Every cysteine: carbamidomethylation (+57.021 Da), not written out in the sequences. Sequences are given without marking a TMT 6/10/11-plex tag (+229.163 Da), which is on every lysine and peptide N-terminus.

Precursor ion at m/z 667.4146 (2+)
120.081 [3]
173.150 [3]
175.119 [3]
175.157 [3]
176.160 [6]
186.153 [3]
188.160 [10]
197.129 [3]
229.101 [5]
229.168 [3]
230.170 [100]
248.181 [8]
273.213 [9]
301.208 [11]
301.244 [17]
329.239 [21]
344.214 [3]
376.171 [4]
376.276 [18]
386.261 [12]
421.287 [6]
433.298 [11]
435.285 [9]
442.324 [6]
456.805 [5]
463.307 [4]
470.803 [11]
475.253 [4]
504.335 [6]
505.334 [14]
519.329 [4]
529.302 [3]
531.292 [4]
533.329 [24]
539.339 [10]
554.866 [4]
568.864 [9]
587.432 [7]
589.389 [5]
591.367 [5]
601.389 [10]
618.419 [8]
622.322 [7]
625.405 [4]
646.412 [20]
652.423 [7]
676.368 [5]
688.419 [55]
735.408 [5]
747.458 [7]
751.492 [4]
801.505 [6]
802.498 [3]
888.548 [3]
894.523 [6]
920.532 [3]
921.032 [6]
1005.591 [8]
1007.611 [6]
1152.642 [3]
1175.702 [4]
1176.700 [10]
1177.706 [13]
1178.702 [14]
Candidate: VGFLPSAGK 99%
Monoisotopic mass: 1332.8171 Da
Intensity explained: 54%
Protein's organism: Homo sapiens
Matched peaks: 120.081 = imm. F, 230.170 = intact tag, 301.244 = a1, 329.239 = b1, 376.276 = y1, 386.261 = b2, 433.298 = y2, 504.335 = y3, 505.334 = a3, 533.329 = b3, 591.367 = y4, 618.419 = a4, 646.412 = b4, 688.419 = y5, 801.505 = y6, 1005.591 = y8

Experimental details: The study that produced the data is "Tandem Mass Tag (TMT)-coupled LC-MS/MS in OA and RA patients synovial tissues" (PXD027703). Sample origin: Homo sapiens. Recorded for this sample: run type: fraction series; material: synovial tissue; mixed groups: rheumatoid arthritis pools and osteoarthritis pools; extract: high pH reversed-phase peptide fraction. The proteins underwent trypsin digestion. The mass spectrometer used was Q Exactive, with HCD as the fragmentation method.